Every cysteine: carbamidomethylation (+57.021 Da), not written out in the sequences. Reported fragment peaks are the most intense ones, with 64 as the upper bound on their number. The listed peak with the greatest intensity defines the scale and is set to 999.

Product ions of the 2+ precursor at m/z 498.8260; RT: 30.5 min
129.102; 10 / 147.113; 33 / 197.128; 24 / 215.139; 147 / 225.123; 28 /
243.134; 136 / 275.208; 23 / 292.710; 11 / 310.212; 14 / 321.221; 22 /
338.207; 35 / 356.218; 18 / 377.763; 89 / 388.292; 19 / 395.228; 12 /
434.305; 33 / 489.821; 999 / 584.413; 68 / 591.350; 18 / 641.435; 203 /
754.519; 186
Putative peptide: ELLGPVLKK (prob. 99%)
Modified residues: none; Theoretical neutral mass: 995.6379 Da; Explained intensity: 100%; Cleavages seen: 7 of 8; Measured neutral mass: 995.637 Da
Annotation:
129.102; 10 "y1-H2O" / 147.113; 33 "y1" / 197.128; 24 "int PV" / 215.139; 147 "a2" / 225.123; 28 "b2-H2O" /
243.134; 136 "b2" / 275.208; 23 "y2" / 292.710; 11 "y5++" / 310.212; 14 "int PVL" / 321.221; 22 "y6++" /
338.207; 35 "b3-H2O" / 356.218; 18 "b3" / 377.763; 89 "y7++" / 388.292; 19 "y3" / 395.228; 12 "b4-H2O" /
434.305; 33 "y8++" / 489.821; 999 "p-H2O++" / 584.413; 68 "y5" / 591.350; 18 "b6-H2O" / 641.435; 203 "y6" /
754.519; 186 "y7"

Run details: Sample conditions: run type: standard. Fragmentation mode: HCD. No biological sample was used; the peptides were synthesised.